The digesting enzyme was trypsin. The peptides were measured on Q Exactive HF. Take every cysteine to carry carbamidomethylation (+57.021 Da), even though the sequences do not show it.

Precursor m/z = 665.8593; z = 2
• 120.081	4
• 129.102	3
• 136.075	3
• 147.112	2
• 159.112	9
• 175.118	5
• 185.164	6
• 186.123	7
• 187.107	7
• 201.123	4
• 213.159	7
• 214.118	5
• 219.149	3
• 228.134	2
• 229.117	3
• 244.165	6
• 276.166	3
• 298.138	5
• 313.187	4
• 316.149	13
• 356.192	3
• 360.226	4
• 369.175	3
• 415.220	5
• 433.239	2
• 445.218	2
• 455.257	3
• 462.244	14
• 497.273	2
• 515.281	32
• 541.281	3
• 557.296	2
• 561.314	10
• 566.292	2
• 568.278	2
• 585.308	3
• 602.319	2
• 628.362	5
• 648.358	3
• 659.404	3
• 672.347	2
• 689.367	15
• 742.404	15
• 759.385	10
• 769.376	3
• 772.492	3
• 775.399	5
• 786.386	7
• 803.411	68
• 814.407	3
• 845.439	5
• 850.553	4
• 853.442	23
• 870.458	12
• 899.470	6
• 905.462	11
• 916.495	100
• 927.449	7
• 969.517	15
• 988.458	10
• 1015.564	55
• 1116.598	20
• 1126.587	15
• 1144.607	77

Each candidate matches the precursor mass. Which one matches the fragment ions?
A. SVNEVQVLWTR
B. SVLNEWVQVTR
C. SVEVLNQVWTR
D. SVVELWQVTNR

C.

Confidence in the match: 0.99
Annotation:
159.112 a2+
175.118 y1+
185.164 int VL-CO
187.107 b2+
201.123 int VE-CO
213.159 int VL
228.134 int LN
229.117 int VE
276.166 y2+
298.138 b3-H2O+
316.149 b3+
356.192 int LNQ
415.220 b4+
445.218 y3-NH3+
455.257 int VLNQ
462.244 y3+
561.314 y4+
672.347 y5-NH3+
689.367 y5+
786.386 y6-NH3+
803.411 y6+
899.470 y7-NH3+
916.495 y7+
1015.564 y8+
1126.587 y9-H2O+
1144.607 y9+